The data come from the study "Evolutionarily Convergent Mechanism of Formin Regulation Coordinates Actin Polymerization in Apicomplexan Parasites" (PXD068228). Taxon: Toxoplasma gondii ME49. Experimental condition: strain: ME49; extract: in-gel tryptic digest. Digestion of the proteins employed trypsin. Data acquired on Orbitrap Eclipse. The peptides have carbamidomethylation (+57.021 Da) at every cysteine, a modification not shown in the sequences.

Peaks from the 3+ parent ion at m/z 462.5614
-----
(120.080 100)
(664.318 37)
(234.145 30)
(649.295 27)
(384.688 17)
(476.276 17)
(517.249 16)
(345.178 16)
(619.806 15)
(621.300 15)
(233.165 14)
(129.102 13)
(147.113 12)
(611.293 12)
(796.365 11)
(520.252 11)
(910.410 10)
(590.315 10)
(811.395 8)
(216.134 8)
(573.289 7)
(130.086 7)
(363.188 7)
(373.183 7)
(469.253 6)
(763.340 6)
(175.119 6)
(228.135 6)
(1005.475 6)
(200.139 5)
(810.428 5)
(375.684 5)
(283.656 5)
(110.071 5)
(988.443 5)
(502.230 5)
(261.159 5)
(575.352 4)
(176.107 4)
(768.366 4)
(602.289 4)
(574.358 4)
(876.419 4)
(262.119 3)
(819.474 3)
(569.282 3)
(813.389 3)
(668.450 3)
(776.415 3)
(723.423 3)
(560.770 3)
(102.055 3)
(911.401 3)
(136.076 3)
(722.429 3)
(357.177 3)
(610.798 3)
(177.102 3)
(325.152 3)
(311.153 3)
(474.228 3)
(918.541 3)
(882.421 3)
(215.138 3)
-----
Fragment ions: 147.113 (y1+ +K); 234.145 (y2+ +S); 363.188 (y3+ +E); 476.276 (y4+ +L); 590.315 (y5+ +N); 569.282 (y9++); 619.806 (y10++ +T); 520.252 (b4+); 649.295 (b5+ +E); 325.152 (b5++); 796.365 (b6+ +F); 910.410 (b7+ +N); 129.102 (y1-H2O+); 130.086 (y1-NH3+); 216.134 (y2-H2O+); 345.178 (y3-H2O+); 573.289 (y5-NH3+); 560.770 (y9-NH3++); 610.798 (y10-H2O++); 611.293 (y10-NH3++); 1005.475 (b8-H2O+); 621.300 (a5+); 768.366 (a6+); 200.139 (internal-NL-CO); 228.135 (internal-NL); 262.119 (internal-FN); 357.177 (internal-NLE); 373.183 (internal-TRD); 502.230 (internal-TRDE); 102.055 (Imm-E); 120.080 (Imm-F)
Shortlist: {"FTRDEFNLESK": "99%"}
Mods: none
Formula: C61H92N16O21
Error: +0.1 ppm
Explained intensity: 65%
Backbone bonds with an ion: 9 of 10
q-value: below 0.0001
Observed mass: 1384.662 Da